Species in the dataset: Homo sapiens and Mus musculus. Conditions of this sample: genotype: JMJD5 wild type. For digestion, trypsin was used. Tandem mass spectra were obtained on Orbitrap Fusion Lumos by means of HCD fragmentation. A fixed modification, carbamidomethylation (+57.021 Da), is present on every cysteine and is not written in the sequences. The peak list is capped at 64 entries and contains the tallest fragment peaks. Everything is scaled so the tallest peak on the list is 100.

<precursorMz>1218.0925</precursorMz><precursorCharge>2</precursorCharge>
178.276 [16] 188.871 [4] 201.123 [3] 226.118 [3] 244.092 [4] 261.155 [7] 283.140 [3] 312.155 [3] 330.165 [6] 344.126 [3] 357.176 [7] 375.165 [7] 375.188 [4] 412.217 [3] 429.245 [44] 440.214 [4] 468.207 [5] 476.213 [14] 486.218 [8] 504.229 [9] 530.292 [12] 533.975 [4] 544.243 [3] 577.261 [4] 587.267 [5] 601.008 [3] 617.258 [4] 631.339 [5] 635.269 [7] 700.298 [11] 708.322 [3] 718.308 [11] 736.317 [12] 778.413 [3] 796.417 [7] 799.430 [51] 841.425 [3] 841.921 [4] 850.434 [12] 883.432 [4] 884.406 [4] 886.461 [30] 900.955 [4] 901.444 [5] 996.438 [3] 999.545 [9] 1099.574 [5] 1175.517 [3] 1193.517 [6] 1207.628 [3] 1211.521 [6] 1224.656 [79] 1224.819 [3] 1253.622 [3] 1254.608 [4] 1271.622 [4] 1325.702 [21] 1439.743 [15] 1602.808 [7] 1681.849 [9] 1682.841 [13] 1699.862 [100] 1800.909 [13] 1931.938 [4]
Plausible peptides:
- SSSLEMTPYNTPQLSPATTPANK | 0.99
Calculated mass: 2434.1686 Da
Precursor mass error: +0.8 ppm
Bond coverage: 15 of 22
Source protein: GTPase-activating protein and VPS9 domain-containing protein 1 (GAPVD1, Q14C86)
Taxon: Homo sapiens
Neutral mass: 2434.170 Da
Order not shown by the fragments: S1-L4, P12-Q13, P16-A17, P20-A21, N22-K23
Fragment matches:
178.276 [16](?) 188.871 [4](?) 201.123 [3](int(SL)) 226.118 [3](int(PQ)) 244.092 [4](b3-H2O) 261.155 [7](y2) 283.140 [3](int(PAN)) 312.155 [3](int(SLE-H2O)) 330.165 [6](int(SLE)) 344.126 [3](?) 357.176 [7](b4-H2O) 375.165 [7](int(PYN)) 375.188 [4](b4) 412.217 [3](y4-NH3) 429.245 [44](y4) 440.214 [4](?) 468.207 [5](?) 476.213 [14](int(TPYN)) 486.218 [8](b5-H2O) 504.229 [9](b5) 530.292 [12](y5) 533.975 [4](?) 544.243 [3](?) 577.261 [4](?) 587.267 [5](?) 601.008 [3](?) 617.258 [4](b6-H2O) 631.339 [5](y6) 635.269 [7](b6) 700.298 [11](?) 708.322 [3](a7) 718.308 [11](b7-H2O) 736.317 [12](b7) 778.413 [3](?) 796.417 [7](?) 799.430 [51](y8) 841.425 [3](y16-H2O^2+) 841.921 [4](y16-NH3^2+) 850.434 [12](y16^2+) 883.432 [4](?) 884.406 [4](?) 886.461 [30](y9) 900.955 [4](y17^2+) 901.444 [5](?) 996.438 [3](b9) 999.545 [9](y10) 1099.574 [5](?) 1175.517 [3](?) 1193.517 [6](b11-H2O) 1207.628 [3](y12-NH3) 1211.521 [6](b11) 1224.656 [79](y12) 1224.819 [3](?) 1253.622 [3](?) 1254.608 [4](?) 1271.622 [4](?) 1325.702 [21](y13) 1439.743 [15](y14) 1602.808 [7](y15) 1681.849 [9](y16-H2O) 1682.841 [13](y16-NH3) 1699.862 [100](y16) 1800.909 [13](y17) 1931.938 [4](y18)